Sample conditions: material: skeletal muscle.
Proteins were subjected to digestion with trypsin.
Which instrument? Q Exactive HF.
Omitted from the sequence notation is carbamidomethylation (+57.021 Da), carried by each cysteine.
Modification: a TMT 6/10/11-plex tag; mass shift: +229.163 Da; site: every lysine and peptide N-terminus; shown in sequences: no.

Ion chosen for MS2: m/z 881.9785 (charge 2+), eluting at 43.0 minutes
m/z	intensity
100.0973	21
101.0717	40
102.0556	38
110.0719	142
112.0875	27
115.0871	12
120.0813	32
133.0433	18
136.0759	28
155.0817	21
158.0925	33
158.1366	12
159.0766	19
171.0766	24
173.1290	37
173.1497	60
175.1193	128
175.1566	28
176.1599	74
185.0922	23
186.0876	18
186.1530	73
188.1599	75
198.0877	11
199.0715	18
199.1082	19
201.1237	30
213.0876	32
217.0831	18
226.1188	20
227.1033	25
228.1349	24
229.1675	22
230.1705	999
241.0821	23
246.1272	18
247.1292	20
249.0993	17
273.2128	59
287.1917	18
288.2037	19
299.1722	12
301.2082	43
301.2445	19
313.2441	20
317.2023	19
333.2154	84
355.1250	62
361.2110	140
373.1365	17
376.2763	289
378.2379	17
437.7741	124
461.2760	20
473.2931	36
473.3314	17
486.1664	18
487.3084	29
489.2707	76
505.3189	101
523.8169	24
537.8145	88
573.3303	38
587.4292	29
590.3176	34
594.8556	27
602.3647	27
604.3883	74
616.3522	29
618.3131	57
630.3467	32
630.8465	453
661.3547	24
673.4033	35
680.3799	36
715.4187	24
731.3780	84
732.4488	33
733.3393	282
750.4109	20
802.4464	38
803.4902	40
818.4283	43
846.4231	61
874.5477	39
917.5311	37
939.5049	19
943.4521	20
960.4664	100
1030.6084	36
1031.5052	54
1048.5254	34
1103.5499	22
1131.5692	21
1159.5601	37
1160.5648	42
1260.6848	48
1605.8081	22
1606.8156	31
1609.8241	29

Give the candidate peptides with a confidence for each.
MQEDLNAQVEK 0.99

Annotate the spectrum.
101.0717 immonium Q, 102.0556 immonium E, 230.1705 whole tag, 299.1722 internal LNA, 333.2154 a1, 355.1250 internal QED-H2O, 361.2110 b1, 373.1365 internal QED, 376.2763 y1, 461.2760 a2, 487.3084 y2-H2O, 489.2707 b2, 505.3189 y2, 590.3176 a3, 604.3883 y3, 618.3131 b3, 715.4187 y4-NH3, 732.4488 y4, 733.3393 b4, 803.4902 y5, 818.4283 a5, 846.4231 b5, 917.5311 y6, 960.4664 b6, 1030.6084 y7, 1031.5052 b7, 1131.5692 a8, 1159.5601 b8, 1160.5648 b8 isotope

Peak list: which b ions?
b1, b2, b3, b4, b5, b6, b7 and b8.

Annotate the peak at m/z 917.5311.
The peak at m/z 917.5311 is the ion y6, which here means the last 6 residues (NAQVEK), charge 1+.